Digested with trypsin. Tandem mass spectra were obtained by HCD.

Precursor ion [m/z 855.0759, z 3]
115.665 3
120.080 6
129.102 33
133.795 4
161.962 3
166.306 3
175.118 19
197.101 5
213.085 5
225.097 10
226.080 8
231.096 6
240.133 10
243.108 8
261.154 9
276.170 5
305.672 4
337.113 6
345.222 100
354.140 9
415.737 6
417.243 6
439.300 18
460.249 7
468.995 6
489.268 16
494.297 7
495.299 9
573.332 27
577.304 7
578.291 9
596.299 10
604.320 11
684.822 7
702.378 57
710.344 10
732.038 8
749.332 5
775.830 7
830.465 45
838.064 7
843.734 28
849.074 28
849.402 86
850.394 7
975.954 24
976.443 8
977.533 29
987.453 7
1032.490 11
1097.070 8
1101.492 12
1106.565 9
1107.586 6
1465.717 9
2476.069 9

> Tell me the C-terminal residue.
Arginine (R)

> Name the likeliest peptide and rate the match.
- QNEKLNNQEEETEFKELDGLR (0.99)

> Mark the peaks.
175.118 [y1], 345.222 [y3], 460.249 [y4], 573.332 [y5], 702.378 [y6], 830.465 [y7], 415.737 [y7++], 977.533 [y8], 489.268 [y8++], 1106.565 [y9], 604.320 [y10++], 1465.717 [y12], 975.954 [y16++], 1032.490 [y17++], 243.108 [b2], 225.097 [b2-H2O], 226.080 [b2-NH3], 354.140 [b3-H2O], 596.299 [b5-NH3], 710.344 [b6-NH3], 987.453 [b16-NH3++], 1101.492 [b18-NH3++], 849.074 [p-H2O+++], 849.402 [p-NH3+++], 213.085 [ET-H2O internal], 231.096 [ET internal], 276.170 [FK internal], 120.080 [imm(F)]

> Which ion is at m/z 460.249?
The ion observed at m/z 460.249 is y4. It represents the last 4 residues (DGLR), charge 1+.

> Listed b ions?
b2.